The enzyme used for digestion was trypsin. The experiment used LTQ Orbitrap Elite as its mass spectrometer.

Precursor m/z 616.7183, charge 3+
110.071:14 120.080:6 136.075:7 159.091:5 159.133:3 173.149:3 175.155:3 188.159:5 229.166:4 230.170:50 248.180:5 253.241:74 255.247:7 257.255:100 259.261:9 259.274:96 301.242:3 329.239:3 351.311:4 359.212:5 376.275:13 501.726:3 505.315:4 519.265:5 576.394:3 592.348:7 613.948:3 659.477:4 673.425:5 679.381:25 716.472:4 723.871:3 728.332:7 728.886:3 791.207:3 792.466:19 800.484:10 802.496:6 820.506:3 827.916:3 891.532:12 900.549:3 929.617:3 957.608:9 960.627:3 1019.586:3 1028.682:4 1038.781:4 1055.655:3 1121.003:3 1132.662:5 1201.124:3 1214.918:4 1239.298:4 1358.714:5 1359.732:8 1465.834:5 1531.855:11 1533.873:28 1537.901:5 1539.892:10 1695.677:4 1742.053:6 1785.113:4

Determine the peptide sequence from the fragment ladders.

A neutral mass of 1847.133 Da follows from the precursor at m/z 616.7183 with charge 3+.

y ions read from the C-terminal end; the starting point is water plus a proton (19.018):
y1 376.275: +357.257 = K(+229.16)
y2 505.315: +129.040 = E
y3 592.348: +87.033 = S
y4 679.381: +87.033 = S
y5 792.466: +113.085 = L/I
y6 891.532: +99.066 = V
y7 1019.586: +128.054 = Q
y8 1132.662: +113.076 = L/I
Subtract the last y ion from the whole peptide (MH+): 715.48 = a mass that would fit E + K(+229.16), after taking off the terminal +229.16

b ladder as read from the N-terminus, with a proton (1.007) as the base:
b1 359.212: +358.205 = E with the terminal +229.16
b2 716.472: +357.260 = K(+229.16)
b4 957.608: +241.136 = a mass that would fit L/I + Q

The matching sequence is (+229.16)-EK(+229.16)LQVLSSEK(+229.16), which has a calculated mass of 1847.134 Da. Caveat: nothing in these steps tells L from I.

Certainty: 0.99
Assignments: 230.170 whole tag, 679.381 y4, 792.466 y5, 376.275 y1, 891.532 y6, 957.608 b4, 592.348 y3, 359.212 b1, 1132.662 y8, 505.315 y2, 716.472 b2, 1019.586 y7, 929.617 a4